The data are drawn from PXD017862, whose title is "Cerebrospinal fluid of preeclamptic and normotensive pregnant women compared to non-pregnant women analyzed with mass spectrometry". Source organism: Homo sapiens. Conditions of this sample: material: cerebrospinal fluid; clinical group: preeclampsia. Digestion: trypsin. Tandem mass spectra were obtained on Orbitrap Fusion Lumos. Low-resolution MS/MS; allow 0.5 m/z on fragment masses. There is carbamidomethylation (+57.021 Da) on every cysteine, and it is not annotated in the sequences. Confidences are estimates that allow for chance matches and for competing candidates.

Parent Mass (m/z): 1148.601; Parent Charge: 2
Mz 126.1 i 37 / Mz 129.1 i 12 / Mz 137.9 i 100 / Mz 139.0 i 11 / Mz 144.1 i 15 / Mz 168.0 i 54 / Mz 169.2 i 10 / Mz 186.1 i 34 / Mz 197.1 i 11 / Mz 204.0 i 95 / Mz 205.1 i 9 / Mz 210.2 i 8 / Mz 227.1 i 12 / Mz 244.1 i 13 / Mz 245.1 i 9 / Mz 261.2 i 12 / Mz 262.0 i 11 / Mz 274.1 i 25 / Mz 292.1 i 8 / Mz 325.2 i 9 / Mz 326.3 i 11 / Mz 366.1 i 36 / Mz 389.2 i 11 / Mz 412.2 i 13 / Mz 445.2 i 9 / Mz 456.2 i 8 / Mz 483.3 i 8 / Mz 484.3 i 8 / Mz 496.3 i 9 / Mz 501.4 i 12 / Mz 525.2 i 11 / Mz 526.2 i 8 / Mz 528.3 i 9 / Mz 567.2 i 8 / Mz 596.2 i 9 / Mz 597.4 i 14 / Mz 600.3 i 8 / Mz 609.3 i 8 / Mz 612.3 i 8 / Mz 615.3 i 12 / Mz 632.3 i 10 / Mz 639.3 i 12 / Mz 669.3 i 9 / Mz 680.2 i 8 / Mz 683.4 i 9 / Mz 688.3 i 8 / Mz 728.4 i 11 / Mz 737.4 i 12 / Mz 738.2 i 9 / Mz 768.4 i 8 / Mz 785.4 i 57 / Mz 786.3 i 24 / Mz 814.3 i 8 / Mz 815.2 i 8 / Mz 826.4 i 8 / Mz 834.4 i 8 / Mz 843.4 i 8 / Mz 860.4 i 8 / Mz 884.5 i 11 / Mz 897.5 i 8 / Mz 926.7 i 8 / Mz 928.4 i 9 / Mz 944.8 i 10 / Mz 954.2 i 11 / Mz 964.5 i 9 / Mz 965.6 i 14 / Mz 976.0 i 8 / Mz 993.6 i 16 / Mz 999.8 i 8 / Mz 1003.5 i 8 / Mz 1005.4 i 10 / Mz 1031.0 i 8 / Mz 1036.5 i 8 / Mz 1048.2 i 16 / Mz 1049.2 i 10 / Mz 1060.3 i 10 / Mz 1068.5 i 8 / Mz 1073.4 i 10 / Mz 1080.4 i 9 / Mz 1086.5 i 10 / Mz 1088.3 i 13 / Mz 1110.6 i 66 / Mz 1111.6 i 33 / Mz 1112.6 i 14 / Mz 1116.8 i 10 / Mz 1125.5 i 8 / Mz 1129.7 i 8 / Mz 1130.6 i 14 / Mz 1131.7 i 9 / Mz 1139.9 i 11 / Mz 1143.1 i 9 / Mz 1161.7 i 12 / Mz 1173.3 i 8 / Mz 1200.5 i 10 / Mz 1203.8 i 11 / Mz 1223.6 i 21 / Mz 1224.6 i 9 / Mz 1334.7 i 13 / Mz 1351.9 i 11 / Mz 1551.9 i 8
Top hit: TNLDGMITVQLPEVPANENIK
Est. probability: 95%
Competing matches: none
Modifications: none; Molecular formula: C99H166N26O34S; Calculated monoisotopic mass: 2295.1780 Da; Intensity explained: 26%; Bond coverage: 9 of 20; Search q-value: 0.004; Species: Homo sapiens
Explained peaks: y6 688.3, y7 785.4, y8 884.5, y10 1110.6, y11 1223.6, y11(2+) 612.3, y12 1351.9, y14 1551.9, b5 501.4, b6 632.3, b10 1073.4, y1-H2O 129.1, y5-NH3 600.3, y7-NH3 768.4, y12-NH3 1334.7, b5-H2O 483.3, b6-NH3 615.3, b7-NH3 728.4, b9-NH3 928.4, precursor-H2O(2+) 1139.9, y7 M+1 786.3, y10 M+1 1111.6, y11 M+1 1224.6